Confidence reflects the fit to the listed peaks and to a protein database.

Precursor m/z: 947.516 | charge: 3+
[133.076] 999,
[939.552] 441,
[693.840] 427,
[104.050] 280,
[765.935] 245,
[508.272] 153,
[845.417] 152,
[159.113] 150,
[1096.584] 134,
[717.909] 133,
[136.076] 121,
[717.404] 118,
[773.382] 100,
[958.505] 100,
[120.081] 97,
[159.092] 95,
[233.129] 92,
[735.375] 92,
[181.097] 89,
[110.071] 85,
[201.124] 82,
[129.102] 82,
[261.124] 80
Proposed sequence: TELHLNHLAENNVFGIVPLSK[Label:13C(6)]PEEK[Label:13C(6)] 60%
Observed mass: 2839.526 Da
Assignments:
mz,ion
110.071,H immonium
120.081,F immonium
133.076,y(2)-NH3²⁺
201.124,int(LS)
508.272,y(4)
693.840,b(12)²⁺
845.417,b(7)
939.552,y(8)
958.505,b(8)

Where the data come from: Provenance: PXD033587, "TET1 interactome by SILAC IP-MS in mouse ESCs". Sample source (organism): Mus musculus. Sample details: material: embryonic stem cells; silac mix: Tet1 FLAG IP (light) vs empty vector IP (heavy). Protein cleavage by trypsin. Precursors were fragmented using HCD; instrument: LTQ Orbitrap Velos.